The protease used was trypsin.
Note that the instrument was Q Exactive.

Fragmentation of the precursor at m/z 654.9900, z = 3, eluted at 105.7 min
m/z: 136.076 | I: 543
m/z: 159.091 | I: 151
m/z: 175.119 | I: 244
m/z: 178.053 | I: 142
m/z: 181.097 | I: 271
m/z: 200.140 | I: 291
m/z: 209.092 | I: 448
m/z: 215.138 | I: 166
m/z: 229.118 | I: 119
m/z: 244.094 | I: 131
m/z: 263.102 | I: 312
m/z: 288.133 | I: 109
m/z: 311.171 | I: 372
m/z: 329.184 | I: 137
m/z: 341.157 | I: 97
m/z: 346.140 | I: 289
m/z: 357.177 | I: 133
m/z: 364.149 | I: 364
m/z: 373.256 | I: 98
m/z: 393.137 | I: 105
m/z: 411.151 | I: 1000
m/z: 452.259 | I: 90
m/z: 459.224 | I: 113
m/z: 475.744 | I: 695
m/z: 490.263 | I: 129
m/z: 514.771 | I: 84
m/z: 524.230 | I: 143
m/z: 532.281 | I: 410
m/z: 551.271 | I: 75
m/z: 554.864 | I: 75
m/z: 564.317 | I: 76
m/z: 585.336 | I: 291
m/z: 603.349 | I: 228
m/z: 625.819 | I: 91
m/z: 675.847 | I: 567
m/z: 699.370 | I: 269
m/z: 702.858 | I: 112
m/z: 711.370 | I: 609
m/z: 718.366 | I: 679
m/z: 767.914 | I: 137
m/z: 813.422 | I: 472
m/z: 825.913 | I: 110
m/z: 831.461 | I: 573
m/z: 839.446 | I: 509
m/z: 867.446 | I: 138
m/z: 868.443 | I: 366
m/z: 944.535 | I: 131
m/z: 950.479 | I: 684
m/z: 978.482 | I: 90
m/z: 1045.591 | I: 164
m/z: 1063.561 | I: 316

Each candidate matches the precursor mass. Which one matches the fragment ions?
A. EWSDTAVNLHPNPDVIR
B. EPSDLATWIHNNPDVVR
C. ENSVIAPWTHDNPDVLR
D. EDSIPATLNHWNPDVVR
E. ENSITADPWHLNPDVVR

B, i.e. EPSDLATWIHNNPDVVR. Count of matched b and y ions: 1 for A, 12 for B, 3 for C, 6 for D and 5 for E.

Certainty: high
Marked peaks: 411.151 [b4-18], 475.744 [y8^2+], 950.479 [y8], 711.370 [y12^2+], 675.847 [y11^2+], 813.422 [y7], 209.092 [b2-18], 532.281 [y9^2+], 1063.561 [y9], 585.336 [y5], 699.370 [y6], 175.119 [y1], 159.091 [imm(W)], 524.230 [b5-18], 767.914 [y13^2+], 229.118 [DL internal], 702.858 [y12-17^2+], 288.133 [TW internal], 373.256 [y3], 551.271 [WIHN internal]
Likely also present: FDTLIDLSQQK (2+), giving 263.102 [b2], 364.149 [b3], 490.263 [y4], 603.349 [y5], 831.461 [y7], 944.535 [y8], 1045.591 [y9]